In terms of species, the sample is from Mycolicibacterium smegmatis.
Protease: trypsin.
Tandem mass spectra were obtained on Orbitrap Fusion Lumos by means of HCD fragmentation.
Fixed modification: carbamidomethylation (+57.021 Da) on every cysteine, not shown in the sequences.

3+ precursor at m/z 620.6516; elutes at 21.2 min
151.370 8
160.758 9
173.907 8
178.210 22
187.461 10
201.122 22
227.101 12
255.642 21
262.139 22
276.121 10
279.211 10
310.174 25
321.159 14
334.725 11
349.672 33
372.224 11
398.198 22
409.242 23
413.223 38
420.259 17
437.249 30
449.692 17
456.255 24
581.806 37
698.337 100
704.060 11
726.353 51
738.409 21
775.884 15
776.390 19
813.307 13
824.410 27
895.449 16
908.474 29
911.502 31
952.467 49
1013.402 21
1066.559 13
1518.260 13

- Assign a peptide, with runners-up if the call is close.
  1. RAAGGPMGPLGAKDGDVYK, secure

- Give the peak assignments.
  698.337 = b8 | 726.353 = b16++ | 952.467 = y9 | 413.223 = b5 | 581.806 = y11++ | 349.672 = b8++ | 908.474 = b10 | 824.410 = y7 | 310.174 = y2 | 409.242 = y3 | 398.198 = b9++ | 255.642 = b6++ | 776.390 = b17++ iso1 | 895.449 = y8 | 775.884 = b17++ | 321.159 = b7++

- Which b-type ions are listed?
  b5, b6, b7, b8, b9, b10, b16 and b17.

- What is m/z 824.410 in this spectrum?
  For m/z 824.410, the assignment is y7: the last 7 residues (KDGDVYK), charge 1+.

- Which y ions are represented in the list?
  y2, y3, y7, y8, y9 and y11.